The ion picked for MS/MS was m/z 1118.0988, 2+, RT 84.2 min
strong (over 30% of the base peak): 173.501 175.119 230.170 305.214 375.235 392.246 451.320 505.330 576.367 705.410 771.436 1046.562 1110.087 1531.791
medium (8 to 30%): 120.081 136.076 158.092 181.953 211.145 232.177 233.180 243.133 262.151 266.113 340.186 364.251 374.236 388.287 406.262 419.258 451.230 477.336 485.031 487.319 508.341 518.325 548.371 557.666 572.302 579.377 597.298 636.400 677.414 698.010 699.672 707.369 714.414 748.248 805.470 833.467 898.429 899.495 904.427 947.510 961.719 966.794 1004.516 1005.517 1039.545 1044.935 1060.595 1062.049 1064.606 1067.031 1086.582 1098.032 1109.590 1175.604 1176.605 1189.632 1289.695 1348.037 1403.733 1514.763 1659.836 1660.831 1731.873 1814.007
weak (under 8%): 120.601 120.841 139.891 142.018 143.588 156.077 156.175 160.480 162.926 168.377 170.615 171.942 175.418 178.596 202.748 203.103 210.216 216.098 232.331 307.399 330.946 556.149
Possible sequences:
1. (+304.21)-SLAEQNLEFQGPLEISR (almost certain)
Modified residues: a TMTpro tag on the N-terminus
Elemental formula: C92[13C]7H160N24[15N]2O32
Calculated monoisotopic mass: 2234.1868 Da
Precursor error: -1.7 ppm
Share of listed intensity explained: 48%
From protein: Vacuolar protein sorting 37C (Yeast) (Predicted) (Vps37c, M0R461)
Species: Rattus norvegicus
Measured neutral mass: 2234.183 Da
Order not shown by the fragments: P12-E14
Explained peaks: 120.08 is imm(F); 158.09 is y1-NH3; 175.12 is y1; 262.15 is y2; 305.21 is intact tag; 340.19 is PLE internal; 364.25 is a1; 375.24 is y3; 392.25 is b1; 477.34 is a2; 487.32 is b2-H2O; 505.33 is b2; 548.37 is a3; 576.37 is b3; 677.41 is a4; 705.41 is b4; 714.41 is y6; 771.44 is y7; 805.47 is a5; 833.47 is b5; 899.50 is y8; 947.51 is b6; 1046.56 is y9; 1060.60 is b7; 1109.59 is precursor-NH3++; 1110.09 is precursor-NH3++ iso1; 1175.60 is y10; 1189.63 is b8; 1659.84 is y14; 1660.83 is y14 iso1

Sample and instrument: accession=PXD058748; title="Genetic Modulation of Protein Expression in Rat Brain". The analysed material came from Rattus norvegicus. Recorded for this sample: material: whole brain. The digest was prepared with trypsin. The instrument in this experiment was Orbitrap Fusion; ions were fragmented by HCD.